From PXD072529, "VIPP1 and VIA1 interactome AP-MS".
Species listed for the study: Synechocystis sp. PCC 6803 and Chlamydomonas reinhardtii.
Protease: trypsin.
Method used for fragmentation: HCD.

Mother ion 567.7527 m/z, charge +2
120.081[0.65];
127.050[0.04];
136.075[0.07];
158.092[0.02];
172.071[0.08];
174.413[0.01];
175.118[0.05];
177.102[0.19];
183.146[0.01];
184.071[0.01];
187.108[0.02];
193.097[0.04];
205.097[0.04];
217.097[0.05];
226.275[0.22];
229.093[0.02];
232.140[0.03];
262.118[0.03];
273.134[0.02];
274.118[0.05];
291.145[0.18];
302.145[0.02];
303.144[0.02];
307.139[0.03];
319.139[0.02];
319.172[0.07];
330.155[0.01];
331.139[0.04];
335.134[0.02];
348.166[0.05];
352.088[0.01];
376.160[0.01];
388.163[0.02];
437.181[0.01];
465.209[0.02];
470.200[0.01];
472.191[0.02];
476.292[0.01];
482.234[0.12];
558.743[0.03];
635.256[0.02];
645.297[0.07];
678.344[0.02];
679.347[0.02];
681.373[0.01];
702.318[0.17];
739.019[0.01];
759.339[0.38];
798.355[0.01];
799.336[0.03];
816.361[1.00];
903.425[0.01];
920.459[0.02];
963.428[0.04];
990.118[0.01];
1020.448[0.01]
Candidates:
  GGGFGGGYYSGR | confident, 99%
Modifications: none
Calculated monoisotopic mass: 1133.4890 Da
Matched intensity: 82%
Bond coverage: 10 of 11
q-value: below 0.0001
Taxon: Chlamydomonas reinhardtii
Observed mass: 1133.491 Da
Residues whose order the peaks leave open: none
Labelled peaks: 816.361 is y8, 120.081 is F immonium, 759.339 is y7, 177.102 is int(GF-CO), 291.145 is a4, 702.318 is y6, 482.234 is y4, 172.071 is b3, 319.172 is y3, 136.075 is Y immonium, 645.297 is y5, 175.118 is y1, 348.166 is a5, 205.097 is int(GF), 963.428 is y9, 232.140 is y2, 262.118 is int(GGF), 799.336 is y8-NH3, 558.743 is precursor-H2O++, 635.256 is b8-H2O, 465.209 is y4-NH3, 158.092 is y1-NH3, 319.139 is b4, 302.145 is y3-NH3, 472.191 is b7-H2O, 335.134 is int(GGGY), 1020.448 is y10, 798.355 is y8-H2O, 376.160 is b5